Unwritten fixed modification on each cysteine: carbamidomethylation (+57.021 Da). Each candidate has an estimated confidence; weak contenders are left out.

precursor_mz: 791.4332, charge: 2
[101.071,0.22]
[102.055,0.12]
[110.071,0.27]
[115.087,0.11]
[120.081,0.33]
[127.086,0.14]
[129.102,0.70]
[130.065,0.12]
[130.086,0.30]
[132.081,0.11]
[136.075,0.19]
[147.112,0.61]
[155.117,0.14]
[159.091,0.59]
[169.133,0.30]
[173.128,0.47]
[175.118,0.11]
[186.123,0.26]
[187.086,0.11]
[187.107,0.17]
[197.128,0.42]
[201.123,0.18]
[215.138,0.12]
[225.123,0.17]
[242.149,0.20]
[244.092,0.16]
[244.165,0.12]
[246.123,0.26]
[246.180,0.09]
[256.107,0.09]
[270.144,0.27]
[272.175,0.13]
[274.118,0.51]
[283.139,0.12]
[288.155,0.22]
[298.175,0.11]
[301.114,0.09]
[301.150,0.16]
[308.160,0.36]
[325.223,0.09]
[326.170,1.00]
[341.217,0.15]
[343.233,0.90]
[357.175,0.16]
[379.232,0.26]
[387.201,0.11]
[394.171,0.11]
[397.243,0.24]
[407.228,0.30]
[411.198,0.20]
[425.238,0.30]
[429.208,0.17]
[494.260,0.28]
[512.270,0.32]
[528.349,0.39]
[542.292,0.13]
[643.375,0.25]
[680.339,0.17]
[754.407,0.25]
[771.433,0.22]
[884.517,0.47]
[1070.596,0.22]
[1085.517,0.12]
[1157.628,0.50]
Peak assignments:
m/z 147.112: y1
m/z 246.180: y2
m/z 343.233: y3
m/z 528.349: y5
m/z 643.375: y6
m/z 771.433: y7
m/z 884.517: y8
m/z 1070.596: y9
m/z 1157.628: y10
m/z 225.123: b2
m/z 326.170: b3
m/z 425.238: b4
m/z 512.270: b5
m/z 129.102: y1-H2O
m/z 130.086: y1-NH3
m/z 325.223: y3-H2O
m/z 754.407: y7-NH3
m/z 308.160: b3-H2O
m/z 407.228: b4-H2O
m/z 494.260: b5-H2O
m/z 680.339: b6-H2O
m/z 197.128: a2
m/z 298.175: a3
m/z 397.243: a4
m/z 173.128: int(TV-CO)
m/z 186.123: int(GK)
m/z 187.107: int(VS)
m/z 201.123: int(TV)
m/z 215.138: int(IT)
m/z 242.149: int(LQ)
m/z 244.092: int(QD)
m/z 246.123: int(SW-CO)
m/z 256.107: int(SW-H2O)
m/z 270.144: int(TVS-H2O)
m/z 274.118: int(SW)
m/z 288.155: int(TVS)
m/z 301.114: int(QDG)
m/z 301.150: int(DGK)
m/z 357.175: int(LQD)
m/z 387.201: int(SWL)
m/z 429.208: int(QDGK)
m/z 101.071: imm Q
m/z 159.091: imm W
Top candidate: [Gln->pyro-Glu]-QITVSWLQDGKPVK - 99%
Molecular formula: C73H116N18O21 | Calculated mass: 1580.8562 Da | Precursor error: -2.8 ppm | Share of listed intensity explained: 79% | Backbone bonds with an ion: 11 of 13 | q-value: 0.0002 | Precursor neutral mass: 1580.852 Da | Residues the ladder does not order: Q1-I2, G10-K11

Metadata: This sample is of Rattus norvegicus origin. Conditions of this sample: method: nanoLC-MS/MS, data-dependent acquisition, label-free. Enzyme: trypsin.